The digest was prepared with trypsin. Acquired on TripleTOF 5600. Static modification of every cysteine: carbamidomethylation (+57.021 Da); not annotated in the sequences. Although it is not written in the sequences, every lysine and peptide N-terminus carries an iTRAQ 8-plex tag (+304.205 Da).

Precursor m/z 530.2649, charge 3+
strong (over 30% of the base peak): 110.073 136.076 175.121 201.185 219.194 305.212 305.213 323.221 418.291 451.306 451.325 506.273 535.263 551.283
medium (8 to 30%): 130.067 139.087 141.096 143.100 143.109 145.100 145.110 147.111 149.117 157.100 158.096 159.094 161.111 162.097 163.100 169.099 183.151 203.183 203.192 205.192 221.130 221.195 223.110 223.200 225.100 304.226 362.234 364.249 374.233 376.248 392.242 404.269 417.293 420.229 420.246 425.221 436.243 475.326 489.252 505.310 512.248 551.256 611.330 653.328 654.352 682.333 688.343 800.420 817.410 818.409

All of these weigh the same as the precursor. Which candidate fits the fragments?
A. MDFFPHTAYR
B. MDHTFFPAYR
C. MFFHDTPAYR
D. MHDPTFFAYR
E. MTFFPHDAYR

The answer is B.

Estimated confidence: 99%
What each peak is:
110.073 H immonium
136.076 Y immonium
158.096 y1-NH3
175.121 y1
305.213 cleaved tag
489.252 y4-NH3
506.273 y4
551.283 b2
653.328 y5
688.343 b3
800.420 y6